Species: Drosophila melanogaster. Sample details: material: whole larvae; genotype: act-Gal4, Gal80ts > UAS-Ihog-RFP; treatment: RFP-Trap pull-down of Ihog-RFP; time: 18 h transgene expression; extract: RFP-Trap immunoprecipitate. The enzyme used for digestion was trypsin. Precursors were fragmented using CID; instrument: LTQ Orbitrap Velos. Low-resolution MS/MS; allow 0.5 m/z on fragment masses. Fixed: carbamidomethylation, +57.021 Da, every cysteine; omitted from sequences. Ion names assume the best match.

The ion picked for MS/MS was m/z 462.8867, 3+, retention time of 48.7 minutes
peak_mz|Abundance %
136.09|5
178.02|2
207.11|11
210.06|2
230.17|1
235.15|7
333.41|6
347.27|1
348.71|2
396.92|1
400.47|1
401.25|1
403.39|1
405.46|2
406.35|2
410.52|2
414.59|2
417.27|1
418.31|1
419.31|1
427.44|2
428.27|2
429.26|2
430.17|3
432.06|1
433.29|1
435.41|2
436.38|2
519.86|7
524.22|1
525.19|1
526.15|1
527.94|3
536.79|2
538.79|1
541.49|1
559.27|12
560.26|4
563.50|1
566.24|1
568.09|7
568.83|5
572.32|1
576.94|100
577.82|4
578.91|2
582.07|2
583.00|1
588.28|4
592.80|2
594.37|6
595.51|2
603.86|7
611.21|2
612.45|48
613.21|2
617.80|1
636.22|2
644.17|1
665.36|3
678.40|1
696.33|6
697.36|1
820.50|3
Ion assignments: {"559.27": "y4+", "696.33": "y5+", "519.86": "y8++", "576.94": "y9++", "612.45": "y10++", "235.15": "b2+", "414.59": "b7++", "527.94": "b9++", "207.11": "a2+", "697.36": "y5+ iso1"}
First choice: YANDNIHPEWK (0.99)
Calculated monoisotopic mass: 1385.6364 Da; Intensity explained: 62%; Bonds covered: 6 of 10; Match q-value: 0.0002; Organism: Drosophila melanogaster; Precursor neutral mass: 1385.638 Da